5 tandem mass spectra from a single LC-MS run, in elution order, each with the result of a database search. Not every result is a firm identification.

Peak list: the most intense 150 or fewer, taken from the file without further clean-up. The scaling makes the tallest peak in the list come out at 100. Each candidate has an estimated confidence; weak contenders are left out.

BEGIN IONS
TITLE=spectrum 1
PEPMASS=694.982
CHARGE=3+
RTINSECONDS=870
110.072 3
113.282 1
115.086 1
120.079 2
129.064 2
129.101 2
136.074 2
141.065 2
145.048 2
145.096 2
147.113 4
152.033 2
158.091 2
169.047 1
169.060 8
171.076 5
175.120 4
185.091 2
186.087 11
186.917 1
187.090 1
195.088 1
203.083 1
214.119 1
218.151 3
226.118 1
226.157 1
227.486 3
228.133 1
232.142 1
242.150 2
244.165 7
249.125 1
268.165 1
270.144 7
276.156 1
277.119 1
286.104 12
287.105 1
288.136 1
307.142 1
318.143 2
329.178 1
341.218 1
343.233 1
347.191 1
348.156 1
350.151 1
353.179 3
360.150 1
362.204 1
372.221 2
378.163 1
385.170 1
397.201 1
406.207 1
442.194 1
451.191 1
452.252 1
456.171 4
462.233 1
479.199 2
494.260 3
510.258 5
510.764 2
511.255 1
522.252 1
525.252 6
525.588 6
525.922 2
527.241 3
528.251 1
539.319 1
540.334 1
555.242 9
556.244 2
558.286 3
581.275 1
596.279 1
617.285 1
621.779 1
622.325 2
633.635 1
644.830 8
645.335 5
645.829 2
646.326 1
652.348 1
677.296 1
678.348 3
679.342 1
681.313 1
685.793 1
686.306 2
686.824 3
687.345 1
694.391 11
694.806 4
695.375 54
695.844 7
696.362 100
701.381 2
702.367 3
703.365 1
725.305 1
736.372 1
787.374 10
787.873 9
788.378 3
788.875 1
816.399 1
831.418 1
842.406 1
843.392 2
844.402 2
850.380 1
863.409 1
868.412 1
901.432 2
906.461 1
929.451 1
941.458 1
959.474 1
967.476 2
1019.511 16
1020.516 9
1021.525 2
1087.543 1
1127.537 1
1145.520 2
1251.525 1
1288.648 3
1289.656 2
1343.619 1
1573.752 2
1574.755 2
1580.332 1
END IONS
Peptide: unknown

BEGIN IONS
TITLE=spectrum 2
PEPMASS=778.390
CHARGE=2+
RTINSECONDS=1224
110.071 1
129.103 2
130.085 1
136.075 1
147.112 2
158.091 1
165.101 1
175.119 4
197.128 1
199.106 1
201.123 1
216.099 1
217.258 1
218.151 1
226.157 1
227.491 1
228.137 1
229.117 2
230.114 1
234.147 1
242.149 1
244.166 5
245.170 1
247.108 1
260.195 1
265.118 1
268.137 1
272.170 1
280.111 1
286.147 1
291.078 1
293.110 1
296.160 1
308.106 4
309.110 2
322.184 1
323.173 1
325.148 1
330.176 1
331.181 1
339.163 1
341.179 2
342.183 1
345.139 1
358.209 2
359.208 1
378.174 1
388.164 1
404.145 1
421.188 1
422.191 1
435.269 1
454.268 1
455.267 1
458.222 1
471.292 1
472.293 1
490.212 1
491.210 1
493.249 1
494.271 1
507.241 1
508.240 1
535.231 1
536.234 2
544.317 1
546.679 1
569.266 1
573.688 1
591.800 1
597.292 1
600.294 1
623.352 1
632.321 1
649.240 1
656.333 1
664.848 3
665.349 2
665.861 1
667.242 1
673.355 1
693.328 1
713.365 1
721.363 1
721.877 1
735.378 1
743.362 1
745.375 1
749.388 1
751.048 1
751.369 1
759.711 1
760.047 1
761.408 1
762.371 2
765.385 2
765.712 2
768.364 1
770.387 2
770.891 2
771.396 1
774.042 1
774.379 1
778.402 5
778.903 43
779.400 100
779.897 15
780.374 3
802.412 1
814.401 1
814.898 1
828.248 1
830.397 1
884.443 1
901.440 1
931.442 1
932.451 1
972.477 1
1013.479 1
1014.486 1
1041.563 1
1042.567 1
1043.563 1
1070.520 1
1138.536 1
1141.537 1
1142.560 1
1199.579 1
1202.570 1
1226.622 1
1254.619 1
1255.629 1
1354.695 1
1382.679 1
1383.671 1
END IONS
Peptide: unidentified

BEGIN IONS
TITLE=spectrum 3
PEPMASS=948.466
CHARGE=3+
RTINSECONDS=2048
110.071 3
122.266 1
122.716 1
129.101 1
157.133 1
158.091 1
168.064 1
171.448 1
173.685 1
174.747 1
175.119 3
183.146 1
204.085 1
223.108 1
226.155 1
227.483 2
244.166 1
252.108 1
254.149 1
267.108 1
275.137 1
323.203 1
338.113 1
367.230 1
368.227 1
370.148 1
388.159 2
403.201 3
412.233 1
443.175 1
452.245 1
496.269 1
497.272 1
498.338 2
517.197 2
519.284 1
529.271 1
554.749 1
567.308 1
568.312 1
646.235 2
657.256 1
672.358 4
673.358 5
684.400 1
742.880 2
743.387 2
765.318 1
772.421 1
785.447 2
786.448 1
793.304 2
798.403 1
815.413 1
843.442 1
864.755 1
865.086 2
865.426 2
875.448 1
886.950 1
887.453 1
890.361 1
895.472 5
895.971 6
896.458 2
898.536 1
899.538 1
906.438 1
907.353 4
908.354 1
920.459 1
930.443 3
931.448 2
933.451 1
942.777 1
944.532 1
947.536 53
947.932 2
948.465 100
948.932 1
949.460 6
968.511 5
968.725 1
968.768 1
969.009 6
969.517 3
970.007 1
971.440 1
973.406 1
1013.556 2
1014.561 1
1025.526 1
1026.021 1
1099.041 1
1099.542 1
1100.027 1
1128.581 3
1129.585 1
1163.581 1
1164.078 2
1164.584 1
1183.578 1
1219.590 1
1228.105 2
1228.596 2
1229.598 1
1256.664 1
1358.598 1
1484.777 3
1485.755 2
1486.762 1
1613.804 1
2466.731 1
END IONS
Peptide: no reliable match

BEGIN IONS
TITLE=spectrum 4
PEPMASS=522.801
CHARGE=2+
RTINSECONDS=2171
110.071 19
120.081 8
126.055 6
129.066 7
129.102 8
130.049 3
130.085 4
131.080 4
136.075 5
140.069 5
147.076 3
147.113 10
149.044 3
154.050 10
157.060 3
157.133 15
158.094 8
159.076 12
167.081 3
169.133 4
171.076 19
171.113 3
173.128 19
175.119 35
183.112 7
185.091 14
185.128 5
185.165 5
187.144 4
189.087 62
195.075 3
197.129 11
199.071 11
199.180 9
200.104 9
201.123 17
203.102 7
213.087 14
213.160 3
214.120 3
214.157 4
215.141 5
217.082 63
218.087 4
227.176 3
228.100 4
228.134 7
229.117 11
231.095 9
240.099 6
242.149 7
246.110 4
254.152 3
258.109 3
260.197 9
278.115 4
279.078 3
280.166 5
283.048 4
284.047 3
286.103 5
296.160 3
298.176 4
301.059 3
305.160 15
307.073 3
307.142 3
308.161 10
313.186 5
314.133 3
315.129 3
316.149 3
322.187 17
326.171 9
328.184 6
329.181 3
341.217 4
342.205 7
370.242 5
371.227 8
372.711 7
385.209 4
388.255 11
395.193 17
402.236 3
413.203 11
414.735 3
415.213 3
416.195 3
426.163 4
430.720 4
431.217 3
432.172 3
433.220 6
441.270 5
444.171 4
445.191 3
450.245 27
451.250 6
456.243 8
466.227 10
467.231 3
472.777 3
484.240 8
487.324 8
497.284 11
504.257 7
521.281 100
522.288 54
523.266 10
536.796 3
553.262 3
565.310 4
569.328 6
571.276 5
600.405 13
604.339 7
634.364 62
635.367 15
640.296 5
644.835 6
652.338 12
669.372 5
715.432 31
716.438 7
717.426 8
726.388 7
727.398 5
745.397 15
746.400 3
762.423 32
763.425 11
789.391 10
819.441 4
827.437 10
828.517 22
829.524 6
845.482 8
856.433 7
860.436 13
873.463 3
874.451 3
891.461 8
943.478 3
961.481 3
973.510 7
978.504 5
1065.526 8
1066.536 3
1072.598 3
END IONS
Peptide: SEIDLVQIK, probability 99%
Elemental formula: C46H81N11O16; Monoisotopic mass: 1043.5863 Da
Peaks accounted for: 129.102: y1-18, 130.085: y1-17, 147.113: y1, 189.087: a2, 199.071: b2-18, 217.082: b2, 218.087: b2 13C, 260.197: y2, 328.184: internal-DLV, 341.217: internal-LVQ, 342.205: internal-IDL, 370.242: y3-18, 371.227: y3-17, 388.255: y3, 441.270: internal-IDLV, 445.191: b4, 456.243: internal-DLVQ, 487.324: y4, 600.405: y5, 715.432: y6, 716.438: y6 13C, 828.517: y7, 829.524: y7 13C

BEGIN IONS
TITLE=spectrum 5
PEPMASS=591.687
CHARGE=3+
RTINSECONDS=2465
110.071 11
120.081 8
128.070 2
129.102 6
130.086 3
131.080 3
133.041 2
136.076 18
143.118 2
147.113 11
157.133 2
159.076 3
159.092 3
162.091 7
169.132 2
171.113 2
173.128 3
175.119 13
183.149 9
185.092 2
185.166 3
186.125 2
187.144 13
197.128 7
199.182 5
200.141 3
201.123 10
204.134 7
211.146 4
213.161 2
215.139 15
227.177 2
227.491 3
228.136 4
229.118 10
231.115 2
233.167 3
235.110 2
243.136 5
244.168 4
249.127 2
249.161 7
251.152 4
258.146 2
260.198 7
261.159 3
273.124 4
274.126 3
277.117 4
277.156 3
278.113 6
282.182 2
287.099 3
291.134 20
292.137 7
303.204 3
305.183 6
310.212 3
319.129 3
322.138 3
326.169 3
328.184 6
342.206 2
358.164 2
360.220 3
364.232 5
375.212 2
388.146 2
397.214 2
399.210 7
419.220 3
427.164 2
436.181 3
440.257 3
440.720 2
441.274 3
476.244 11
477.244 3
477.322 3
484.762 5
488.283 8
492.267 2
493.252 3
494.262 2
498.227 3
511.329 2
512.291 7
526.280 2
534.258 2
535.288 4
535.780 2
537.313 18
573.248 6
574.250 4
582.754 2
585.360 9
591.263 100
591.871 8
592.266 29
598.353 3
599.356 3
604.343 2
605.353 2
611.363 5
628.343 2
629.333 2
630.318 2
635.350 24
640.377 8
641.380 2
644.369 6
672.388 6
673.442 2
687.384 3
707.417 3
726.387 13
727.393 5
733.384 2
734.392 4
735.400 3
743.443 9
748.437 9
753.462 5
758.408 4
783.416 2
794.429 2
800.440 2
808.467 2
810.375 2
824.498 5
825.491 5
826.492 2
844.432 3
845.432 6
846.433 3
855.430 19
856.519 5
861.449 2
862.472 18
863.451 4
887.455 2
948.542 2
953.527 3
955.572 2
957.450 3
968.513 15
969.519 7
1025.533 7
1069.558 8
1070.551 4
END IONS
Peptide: unassigned

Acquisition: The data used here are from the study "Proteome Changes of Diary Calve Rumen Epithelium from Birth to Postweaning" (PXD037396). Organism(s): Bos taurus. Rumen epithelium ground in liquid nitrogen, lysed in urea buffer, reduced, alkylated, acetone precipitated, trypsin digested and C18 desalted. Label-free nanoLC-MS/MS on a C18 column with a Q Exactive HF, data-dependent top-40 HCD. Digestion enzyme: trypsin. How were the spectra acquired? On Q Exactive HF, using HCD.